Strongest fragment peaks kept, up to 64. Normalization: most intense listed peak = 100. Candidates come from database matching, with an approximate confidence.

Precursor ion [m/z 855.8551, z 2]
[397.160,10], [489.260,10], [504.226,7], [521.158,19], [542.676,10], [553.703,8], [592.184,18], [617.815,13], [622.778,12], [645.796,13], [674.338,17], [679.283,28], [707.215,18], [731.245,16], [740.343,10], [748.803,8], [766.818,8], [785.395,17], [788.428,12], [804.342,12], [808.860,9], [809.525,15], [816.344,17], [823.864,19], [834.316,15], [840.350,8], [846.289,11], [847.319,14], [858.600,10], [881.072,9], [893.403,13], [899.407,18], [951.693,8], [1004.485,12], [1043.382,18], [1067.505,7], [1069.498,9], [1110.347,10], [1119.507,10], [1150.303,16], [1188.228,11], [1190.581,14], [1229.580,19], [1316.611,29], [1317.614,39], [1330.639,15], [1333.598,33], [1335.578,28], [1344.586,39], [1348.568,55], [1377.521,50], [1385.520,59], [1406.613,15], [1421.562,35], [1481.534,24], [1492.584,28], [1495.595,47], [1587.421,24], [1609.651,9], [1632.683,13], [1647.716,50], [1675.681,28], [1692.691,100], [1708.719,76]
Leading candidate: M(ox)EDEADSEEGLDLKGG
Probability: 60%
Observed mass: 1709.696 Da
Ion assignments: 489.260 [y5] | 521.158 [b4] | 592.184 [b5] | 707.215 [b6] | 788.428 [y8] | 1004.485 [y10] | 1119.507 [y11]

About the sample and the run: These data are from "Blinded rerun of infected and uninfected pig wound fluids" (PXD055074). Organism: Sus scrofa domesticus. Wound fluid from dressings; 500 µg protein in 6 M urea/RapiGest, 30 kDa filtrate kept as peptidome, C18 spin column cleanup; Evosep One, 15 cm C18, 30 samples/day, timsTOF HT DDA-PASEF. For digestion, trypsin was used. The spectra were recorded on timsTOF HT.